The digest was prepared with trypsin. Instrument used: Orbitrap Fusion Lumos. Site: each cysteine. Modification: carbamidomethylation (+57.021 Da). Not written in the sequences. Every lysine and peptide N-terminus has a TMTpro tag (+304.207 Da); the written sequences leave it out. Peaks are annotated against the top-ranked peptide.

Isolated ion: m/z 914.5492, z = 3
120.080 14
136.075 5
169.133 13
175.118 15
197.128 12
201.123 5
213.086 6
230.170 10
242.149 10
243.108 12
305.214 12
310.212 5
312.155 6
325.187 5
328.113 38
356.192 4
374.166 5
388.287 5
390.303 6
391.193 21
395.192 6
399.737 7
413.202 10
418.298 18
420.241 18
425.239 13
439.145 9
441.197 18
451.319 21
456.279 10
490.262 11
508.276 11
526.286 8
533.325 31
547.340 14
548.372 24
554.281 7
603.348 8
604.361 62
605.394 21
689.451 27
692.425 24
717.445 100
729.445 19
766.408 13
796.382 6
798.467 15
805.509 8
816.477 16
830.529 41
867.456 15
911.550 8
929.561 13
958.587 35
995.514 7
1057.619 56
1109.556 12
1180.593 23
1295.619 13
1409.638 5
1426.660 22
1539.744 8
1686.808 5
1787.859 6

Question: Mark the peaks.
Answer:
451.319  y1 +K
548.372  y2 +P
605.394  y3 +G
692.425  y4 +S
805.509  y5 +L
420.241  b1 +D
533.325  b2 +I
729.445  b4 +PV
816.477  b5 +S
929.561  b6 +L
1057.619  b7 +Q
798.467  b5-H2O
911.550  b6-H2O
310.212  int. IPV
325.187  int. QPV
425.239  int. PVLD
456.279  int. TLLQ
526.286  int. PVLDT
305.214  tag ion

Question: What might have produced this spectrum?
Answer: DIPVSLQPVLDTLLQLSGPK
Certainty: 0.99
Next best: none
Probable second peptide in the scan: LEGLIQPDDLINQLTFIMDANQTYLVSER (4+, m/z 914.23): y1 175.118, y3 391.193, y4 490.262, b2 547.340, y5 603.348, b3 604.361, b4 717.445, y6 766.408, b5 830.529, y7 867.456, b6 958.587, y8 995.514, y9 1109.556, y10 1180.593, y11 1295.619, y12 1426.660, y13 1539.744, y14 1686.808, y15 1787.859